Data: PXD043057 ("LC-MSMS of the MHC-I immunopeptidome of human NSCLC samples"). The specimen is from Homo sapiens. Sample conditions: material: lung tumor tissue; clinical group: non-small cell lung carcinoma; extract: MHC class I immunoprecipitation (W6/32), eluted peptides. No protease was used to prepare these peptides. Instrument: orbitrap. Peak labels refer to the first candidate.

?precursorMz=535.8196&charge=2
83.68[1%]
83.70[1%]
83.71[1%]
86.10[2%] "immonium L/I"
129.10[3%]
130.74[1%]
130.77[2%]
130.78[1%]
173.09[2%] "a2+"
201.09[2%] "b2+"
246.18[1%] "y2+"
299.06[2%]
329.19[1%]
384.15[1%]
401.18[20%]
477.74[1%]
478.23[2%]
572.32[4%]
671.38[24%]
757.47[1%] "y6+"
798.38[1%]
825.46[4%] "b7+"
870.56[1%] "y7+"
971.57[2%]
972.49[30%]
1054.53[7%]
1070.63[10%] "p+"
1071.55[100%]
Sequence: AELQRVQKV
ID confidence: 0.85
Alternative assignments: -
Monoisotopic mass: 1069.6244 Da; Explained intensity: 10%; Backbone bonds with an ion: 3 of 8; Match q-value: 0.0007; Protein: Major vault protein (MVP, Q14764); Protein positions: 757-765